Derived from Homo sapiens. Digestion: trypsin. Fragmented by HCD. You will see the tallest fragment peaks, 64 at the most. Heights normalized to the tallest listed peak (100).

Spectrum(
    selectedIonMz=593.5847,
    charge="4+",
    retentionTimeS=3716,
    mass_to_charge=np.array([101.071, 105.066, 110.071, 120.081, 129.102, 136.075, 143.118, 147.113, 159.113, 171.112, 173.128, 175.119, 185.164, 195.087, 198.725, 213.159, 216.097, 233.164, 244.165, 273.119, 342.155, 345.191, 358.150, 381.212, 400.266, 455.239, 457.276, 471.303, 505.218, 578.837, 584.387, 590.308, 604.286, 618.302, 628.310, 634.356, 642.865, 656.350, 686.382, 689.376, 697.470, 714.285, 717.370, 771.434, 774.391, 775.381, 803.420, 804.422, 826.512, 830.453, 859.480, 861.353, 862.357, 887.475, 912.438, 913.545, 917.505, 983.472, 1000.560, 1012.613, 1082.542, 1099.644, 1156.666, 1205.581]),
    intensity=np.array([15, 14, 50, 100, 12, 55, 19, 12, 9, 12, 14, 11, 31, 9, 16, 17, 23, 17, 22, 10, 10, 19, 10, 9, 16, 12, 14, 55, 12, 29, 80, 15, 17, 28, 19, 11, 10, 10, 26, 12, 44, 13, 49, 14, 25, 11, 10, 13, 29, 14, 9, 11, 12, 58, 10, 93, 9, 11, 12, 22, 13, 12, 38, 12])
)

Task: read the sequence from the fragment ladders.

The precursor at m/z 593.5847, charge 4+, has a neutral mass of 2370.310 Da.

Take water plus a proton (19.018) as the start and read the y series from the C-terminus:
y1 147.113: +128.095 = K
y2 244.165: +97.052 = P
y3 400.266: +156.101 = R
y4 471.303: +71.037 = A
y5 584.387: +113.084 = L/I
y6 697.470: +113.083 = L/I
y7 826.512: +129.042 = E
y8 913.545: +87.033 = S
y9 1012.613: +99.068 = V
y10 1099.644: +87.031 = S
y11 1156.666: +57.022 = G
Mass difference, last y ion to MH+: 1214.65 = a gap, left open

b ladder (N-terminus first), start = proton (1.007):
b? 455.239: +454.232 = a gap, left open
b? 618.302: +163.063 = Y
b? 717.370: +99.068 = V
b? 830.453: +113.083 = L/I
b? 887.475: +57.022 = G
b? 1000.560: +113.085 = L/I

The complement of y 1156.666 lies 215.10 from b 1000.560: maybe N + T, or Q + S; order not shown

Reading, N- to C-terminus: [454.232 Da]YVLGL[215.10 Da]GSVSELLARPK (unresolved stretches are given as masses). Leu and Ile weigh the same, so both are written L.

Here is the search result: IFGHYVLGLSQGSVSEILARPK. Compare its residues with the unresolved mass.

The gap of 454.232 is IFGH, calculated 454.233.
The gap of 215.10 is SQ, calculated 215.091.
Peptide mass: 2370.306 Da (calculated).

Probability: 0.99
Fragment ions: immonium Q = 101.071; immonium H = 110.071; immonium F = 120.081; y1-H2O = 129.102; immonium Y = 136.075; internal LG-CO = 143.118; y1 = 147.113; internal LG = 171.112; internal VL-CO = 185.164; internal GH = 195.087; internal VL = 213.159; internal SQ = 216.097; y6+++ = 233.164; y2 = 244.165; internal SQG = 273.119; internal FGH = 342.155; internal GHY = 358.150; y3 = 400.266; b4 = 455.239; y8++ = 457.276; y4 = 471.303; internal FGHY = 505.218; y11++ = 578.837; y5 = 584.387; a5 = 590.308; b5 = 618.302; y12-NH3++ = 634.356; y12++ = 642.865; y13++ = 686.382; a6 = 689.376; y6 = 697.470; b6 = 717.370; y15++ = 771.434; y7 = 826.512; b7 = 830.453; a8 = 859.480; b8 = 887.475; y8 = 913.545; b9 = 1000.560; y9 = 1012.613; y10 = 1099.644; y11 = 1156.666